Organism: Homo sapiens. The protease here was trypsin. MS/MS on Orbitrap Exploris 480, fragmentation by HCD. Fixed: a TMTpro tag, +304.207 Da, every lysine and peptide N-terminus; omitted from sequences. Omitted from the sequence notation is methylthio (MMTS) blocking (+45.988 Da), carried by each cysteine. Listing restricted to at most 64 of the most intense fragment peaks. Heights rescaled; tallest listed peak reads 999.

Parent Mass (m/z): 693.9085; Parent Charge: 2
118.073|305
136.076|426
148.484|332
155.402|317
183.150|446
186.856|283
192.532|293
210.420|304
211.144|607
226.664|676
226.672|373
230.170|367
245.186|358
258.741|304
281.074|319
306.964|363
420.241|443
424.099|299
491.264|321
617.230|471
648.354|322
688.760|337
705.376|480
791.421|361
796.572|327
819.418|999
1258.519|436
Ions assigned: 245.19 -> y2 +LL; 420.24 -> b1 +D; 648.35 -> b3 +LD; 705.38 -> b4 +G; 819.42 -> b5 +N; 791.42 -> a5
Top candidate: DLDGNIPLLL
Confidence: high
Modified residues: only the fixed ones; Formula: C57[13C]7H108N12[15N]2O19; Theoretical neutral mass: 1385.8091 Da; Intensity explained: 27%; Bonds covered: 5 of 9; From protein: Ankycorbin (RAI14, Q9P0K7); Residues: 149-158; Species: Homo sapiens; Observed mass: 1385.802 Da; Termini: one end was not made by the enzyme